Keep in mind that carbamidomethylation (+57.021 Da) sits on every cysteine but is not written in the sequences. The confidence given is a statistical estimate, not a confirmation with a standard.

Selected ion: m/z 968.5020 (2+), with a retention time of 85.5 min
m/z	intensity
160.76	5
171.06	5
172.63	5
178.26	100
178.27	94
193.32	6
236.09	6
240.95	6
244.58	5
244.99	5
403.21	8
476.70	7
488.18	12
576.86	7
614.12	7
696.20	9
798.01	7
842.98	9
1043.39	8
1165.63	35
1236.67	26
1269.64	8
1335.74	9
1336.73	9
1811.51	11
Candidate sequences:
1. DEWGLVAPISPGPLTPMR | 0.90
PTMs: none
Formula: C88H138N22O25S
Error: -1.5 ppm
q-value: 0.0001
Protein: Microtubule-associated protein (MAP2, A0A8I5R684)
Position in protein: 358-375
Measured neutral mass: 1934.989 Da
Peaks accounted for:
  403.21 y3
  488.18 b4
  1165.63 y11
  1236.67 y12
  1335.74 y13

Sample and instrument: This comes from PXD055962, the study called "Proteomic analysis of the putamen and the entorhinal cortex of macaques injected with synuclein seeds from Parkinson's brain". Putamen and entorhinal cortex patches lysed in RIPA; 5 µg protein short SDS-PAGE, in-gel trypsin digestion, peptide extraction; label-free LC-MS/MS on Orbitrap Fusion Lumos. Sample details: organism: Papio (baboon). Peptides were produced with trypsin as the protease. The fragmentation method was HCD, and the measurements were made on Orbitrap Fusion Lumos.